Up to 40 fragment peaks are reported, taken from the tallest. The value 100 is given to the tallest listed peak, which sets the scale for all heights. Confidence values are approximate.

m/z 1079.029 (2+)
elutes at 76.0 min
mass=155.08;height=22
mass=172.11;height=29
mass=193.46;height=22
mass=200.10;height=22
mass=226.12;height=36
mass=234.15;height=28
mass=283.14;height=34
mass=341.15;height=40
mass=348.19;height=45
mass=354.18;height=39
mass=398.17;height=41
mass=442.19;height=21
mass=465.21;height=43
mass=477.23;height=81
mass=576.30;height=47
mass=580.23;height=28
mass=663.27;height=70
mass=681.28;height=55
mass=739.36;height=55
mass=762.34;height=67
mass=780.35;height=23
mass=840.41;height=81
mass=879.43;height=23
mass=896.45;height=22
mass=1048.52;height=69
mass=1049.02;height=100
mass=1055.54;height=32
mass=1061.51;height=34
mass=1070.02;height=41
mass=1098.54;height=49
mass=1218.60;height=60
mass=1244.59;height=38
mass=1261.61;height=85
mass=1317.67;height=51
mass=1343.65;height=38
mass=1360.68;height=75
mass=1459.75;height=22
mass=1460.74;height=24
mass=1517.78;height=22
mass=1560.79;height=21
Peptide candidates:
* QAGPQDTVVYTR(+0.98)TYVENSK (prob. 99%)
Mods: citrullination on R12; Elemental formula: C93H145N25O34; Species: Homo sapiens; Residues whose order the peaks leave open: Q1-A2, G3-P4, Q5-D6, T11-R12, S18-K19
Marked peaks:
  234.15 y2+
  348.19 y3+
  477.23 y4+
  576.30 y5+
  739.36 y6+
  840.41 y7+
  1098.54 y9+
  1261.61 y10+
  1360.68 y11+
  1459.75 y12+
  1560.79 y13+
  200.10 b2+
  354.18 b4+
  896.45 b9+
  1244.59 y10-NH3+
  1343.65 y11-NH3+
  465.21 b5-NH3+
  580.23 b6-NH3+
  681.28 b7-NH3+
  780.35 b8-NH3+
  879.43 b9-NH3+
  172.11 a2+
  1070.02 parent-H2O++
  155.08 int GP
  226.12 int PQ
  283.14 int GPQ
  341.15 int PQD
  398.17 int GPQD
  442.19 int PQDT
  1460.74 y12+ M+1

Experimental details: The material is from Homo sapiens. Conditions of this sample: material: saliva; clinical group: healthy; fraction: 1. The sample was digested using trypsin. The technique used to fragment the peptides was HCD.